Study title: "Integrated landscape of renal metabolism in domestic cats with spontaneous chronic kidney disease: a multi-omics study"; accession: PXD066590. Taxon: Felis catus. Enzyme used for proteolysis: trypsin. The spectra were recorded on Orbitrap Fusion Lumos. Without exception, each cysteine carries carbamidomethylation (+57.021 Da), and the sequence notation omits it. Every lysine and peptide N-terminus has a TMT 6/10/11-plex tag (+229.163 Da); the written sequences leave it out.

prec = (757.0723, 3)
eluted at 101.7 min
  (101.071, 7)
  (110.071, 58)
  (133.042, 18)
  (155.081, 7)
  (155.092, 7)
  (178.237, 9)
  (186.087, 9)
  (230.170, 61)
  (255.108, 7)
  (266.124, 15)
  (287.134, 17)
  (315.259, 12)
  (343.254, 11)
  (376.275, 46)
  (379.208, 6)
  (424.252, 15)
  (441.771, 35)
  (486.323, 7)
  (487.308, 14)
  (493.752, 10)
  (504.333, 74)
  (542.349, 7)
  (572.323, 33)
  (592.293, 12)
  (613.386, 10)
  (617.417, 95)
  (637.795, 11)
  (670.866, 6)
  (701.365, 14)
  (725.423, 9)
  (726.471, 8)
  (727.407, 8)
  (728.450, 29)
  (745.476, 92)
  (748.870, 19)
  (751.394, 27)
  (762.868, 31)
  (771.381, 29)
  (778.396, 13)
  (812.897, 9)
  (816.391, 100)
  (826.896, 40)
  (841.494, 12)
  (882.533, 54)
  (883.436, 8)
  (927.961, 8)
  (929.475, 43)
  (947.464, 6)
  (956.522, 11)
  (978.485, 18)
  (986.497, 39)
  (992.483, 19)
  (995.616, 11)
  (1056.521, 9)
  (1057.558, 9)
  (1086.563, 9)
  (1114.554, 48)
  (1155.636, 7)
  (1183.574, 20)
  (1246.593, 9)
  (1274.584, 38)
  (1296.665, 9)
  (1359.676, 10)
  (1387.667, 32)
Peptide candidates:
* LNDEDLGQCLHQIQK | secure
Precursor mass error: +0.6 ppm; Matched intensity: 78%; Bonds covered: 13 of 14; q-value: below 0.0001; Organism: Felis catus; Observed mass: 2268.195 Da; Order not fixed by the main ion series: N2-D3
Annotation: immonium Q = 101.071; immonium H = 110.071; immonium C(cam) = 133.042; int. GQ = 186.087; whole tag = 230.170; int. HQ = 266.124; a_1 = 315.259; b_1 = 343.254; y_1 = 376.275; int. LHQ = 379.208; y_5++ = 441.771; y_2-H2O = 486.323; y_2-NH3 = 487.308; y_2 = 504.333; b_3 = 572.323; y_3 = 617.417; y_9++ = 670.866; b_4 = 701.365; y_10++ = 727.407; y_4-NH3 = 728.450; y_4 = 745.476; parent-NH3+++ = 751.394; b_11++ = 762.868; b_5 = 816.391; b_12++ = 826.896; y_5 = 882.533; b_13++ = 883.436; b_6 = 929.475; b_14++ = 947.464; b_7 = 986.497; y_6 = 995.616; a_8 = 1086.563; b_8 = 1114.554; a_9 = 1246.593; b_9 = 1274.584; a_10 = 1359.676; b_10 = 1387.667